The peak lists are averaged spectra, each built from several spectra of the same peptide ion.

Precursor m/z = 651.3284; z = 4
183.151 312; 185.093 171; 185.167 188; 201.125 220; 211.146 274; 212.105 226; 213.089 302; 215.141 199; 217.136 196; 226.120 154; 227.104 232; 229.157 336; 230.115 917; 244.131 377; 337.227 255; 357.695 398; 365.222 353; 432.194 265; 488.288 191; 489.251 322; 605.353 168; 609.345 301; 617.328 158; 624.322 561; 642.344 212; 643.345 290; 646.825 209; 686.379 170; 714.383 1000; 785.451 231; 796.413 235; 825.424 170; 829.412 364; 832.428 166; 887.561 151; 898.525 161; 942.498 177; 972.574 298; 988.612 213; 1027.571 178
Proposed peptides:
1. TDLDKLVIEMETNGTIDPEEAIR 90%
Molecular formula: C110H184N28O42S | Matched intensity: 29% | Backbone bonds with an ion: 9 of 22 | Taxon: Escherichia coli
Peak labels:
357.695 y6^2
488.288 y4
617.328 y5
646.825 parent-H2O^4
686.379 b6
714.383 y6
785.451 b7
829.412 y7
898.525 b8
942.498 y8
1027.571 b9

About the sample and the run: Organism: Escherichia coli. These are HCD spectra.